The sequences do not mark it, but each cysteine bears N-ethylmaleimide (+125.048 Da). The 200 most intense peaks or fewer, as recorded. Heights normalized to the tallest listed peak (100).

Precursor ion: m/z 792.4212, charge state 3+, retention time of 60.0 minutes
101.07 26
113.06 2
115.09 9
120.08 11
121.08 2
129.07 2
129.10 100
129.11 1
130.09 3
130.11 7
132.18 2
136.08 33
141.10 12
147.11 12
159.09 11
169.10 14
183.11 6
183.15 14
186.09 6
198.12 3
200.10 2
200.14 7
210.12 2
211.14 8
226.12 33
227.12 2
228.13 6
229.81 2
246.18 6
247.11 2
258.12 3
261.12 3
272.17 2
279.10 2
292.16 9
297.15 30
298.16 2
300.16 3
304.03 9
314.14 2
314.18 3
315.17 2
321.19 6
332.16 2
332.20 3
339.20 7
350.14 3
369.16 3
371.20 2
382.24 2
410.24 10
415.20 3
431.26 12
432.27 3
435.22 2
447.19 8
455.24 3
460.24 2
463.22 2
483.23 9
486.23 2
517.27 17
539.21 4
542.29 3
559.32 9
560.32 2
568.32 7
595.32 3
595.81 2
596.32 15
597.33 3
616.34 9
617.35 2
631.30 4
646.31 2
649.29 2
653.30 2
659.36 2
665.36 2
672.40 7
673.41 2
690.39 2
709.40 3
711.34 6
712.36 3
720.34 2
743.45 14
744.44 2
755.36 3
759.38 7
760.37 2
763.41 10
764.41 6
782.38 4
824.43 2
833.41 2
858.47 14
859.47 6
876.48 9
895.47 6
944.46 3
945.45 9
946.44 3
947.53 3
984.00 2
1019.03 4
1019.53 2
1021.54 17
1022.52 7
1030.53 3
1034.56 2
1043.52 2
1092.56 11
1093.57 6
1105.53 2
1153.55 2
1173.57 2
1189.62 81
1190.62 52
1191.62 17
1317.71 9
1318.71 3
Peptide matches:
1) LPQAWLDAYKPAYDALQGQVK: 99%
Molecular formula: C111H167N27O31; Calculated mass: 2374.2321 Da; Explained intensity: 77%; Bonds covered: 18 of 20; Protein: 5-methyltetrahydropteroyltriglutamate--homocysteine methyltransferase (metE, Q8X8L5); Residues: 217-237; Protein's organism: Escherichia coli; Measured neutral mass: 2374.242 Da
Peaks accounted for: 129.10 (y1-H2O) | 1189.62 (y11) | 1190.62 (y11 isotope) | 226.12 (internal PQ) | 136.08 (Y immonium) | 297.15 (internal PQA) | 101.07 (Q immonium) | 1021.54 (y9) | 1191.62 (y11 2nd isotope) | 596.32 (b5) | 183.15 (a2) | 169.10 (internal PA) | 743.45 (y7) | 858.47 (y8) | 141.10 (internal PA-CO) | 431.26 (y4) | 147.11 (y1) | 1092.56 (y10) | 159.09 (W immonium) | 410.24 (b4) | 1317.71 (y12) | 483.23 (internal PQAW) | 559.32 (y5) | 292.16 (internal YK) | 447.19 (internal PAYD) | 211.14 (b2) | 200.14 (internal QV-CO) | 130.11 (y1-H2O isotope) | 568.32 (a5) | 339.20 (b3) | 672.40 (y6) | 759.38 (b13++) | 1093.57 (y10 isotope) | 321.19 (b3-H2O) | 859.47 (y8 isotope) | 186.09 (internal QG) | 228.13 (internal QV) | 246.18 (y2) | 895.47 (b8) | 1019.03 (y18++) | 300.16 (internal LDA) | 130.09 (y1-NH3) | 198.12 (internal PQ-CO) | 350.14 (internal DAY) | 258.12 (internal AW) | 1318.71 (y12 isotope) | 595.32 (y11++) | 542.29 (y5-NH3) | 709.40 (b6) | 415.20 (internal WLD) | 432.27 (y4 isotope) | 560.32 (y5 isotope) | 659.36 (y12++) | 824.43 (b7) | 314.14 (internal QGQ) | 227.12 (internal PQ isotope) | 298.16 (internal PQA isotope) | 1019.53 (y18++ isotope) | 486.23 (internal AWLD) | 279.10 (internal YD) | 382.24 (a4) | 332.16 (internal PAY) | 200.10 (internal QA) | 463.22 (internal LDAY)

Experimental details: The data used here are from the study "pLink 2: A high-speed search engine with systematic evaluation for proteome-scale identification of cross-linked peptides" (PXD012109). Sample: Escherichia coli. Conditions of this sample: material: periplasmic proteins; medium: M9 medium; mixed: unlabeled and 15N-labeled cells; fraction: 7. Proteolysis was carried out with trypsin. MS instrument: Q Exactive | fragmentation: HCD.